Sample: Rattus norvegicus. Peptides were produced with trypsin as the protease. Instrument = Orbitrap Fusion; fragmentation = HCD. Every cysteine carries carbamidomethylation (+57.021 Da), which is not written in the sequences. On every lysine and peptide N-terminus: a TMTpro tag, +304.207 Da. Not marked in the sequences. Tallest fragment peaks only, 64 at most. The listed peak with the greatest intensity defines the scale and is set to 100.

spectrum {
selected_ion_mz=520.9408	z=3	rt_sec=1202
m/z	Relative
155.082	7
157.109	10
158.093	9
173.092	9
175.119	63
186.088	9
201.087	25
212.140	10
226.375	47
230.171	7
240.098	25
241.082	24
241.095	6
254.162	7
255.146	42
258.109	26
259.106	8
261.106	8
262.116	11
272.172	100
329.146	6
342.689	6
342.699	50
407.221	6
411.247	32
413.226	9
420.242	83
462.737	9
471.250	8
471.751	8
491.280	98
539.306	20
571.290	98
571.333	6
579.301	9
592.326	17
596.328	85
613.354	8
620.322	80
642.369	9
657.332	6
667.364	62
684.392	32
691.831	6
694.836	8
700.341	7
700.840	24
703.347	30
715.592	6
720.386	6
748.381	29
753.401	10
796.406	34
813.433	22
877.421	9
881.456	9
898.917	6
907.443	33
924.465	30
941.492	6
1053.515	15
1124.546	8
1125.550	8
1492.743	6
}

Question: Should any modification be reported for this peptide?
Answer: Negative.

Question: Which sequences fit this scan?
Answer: DAEQEAGQRPR
Probability: 99%

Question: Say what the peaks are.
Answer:
175.12,y1
272.17,y2
613.35,y5
684.39,y6
342.70,y6++
813.43,y7
407.22,y7++
941.49,y8
471.25,y8++
571.29,y10++
420.24,b1
491.28,b2
620.32,b3
748.38,b4
877.42,b5
157.11,y1-H2O
158.09,y1-NH3
254.16,y2-H2O
255.15,y2-NH3
411.25,y3-NH3
539.31,y4-NH3
596.33,y5-NH3
667.36,y6-NH3
796.41,y7-NH3
924.47,y8-NH3
462.74,y8-NH3++
1053.52,y9-NH3
1124.55,y10-NH3
592.33,a3
720.39,a4
173.09,internal-AE-CO
186.09,internal-GQ
201.09,internal-AE
240.10,internal-EQ-H2O
258.11,internal-EQ
329.15,internal-AEQ
413.23,internal-AGQR
471.75,y8++ isotope
1125.55,y10-NH3 isotope

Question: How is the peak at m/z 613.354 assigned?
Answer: You are looking at y5 at m/z 613.354, which corresponds to the last 5 residues (GQRPR), charge 1+.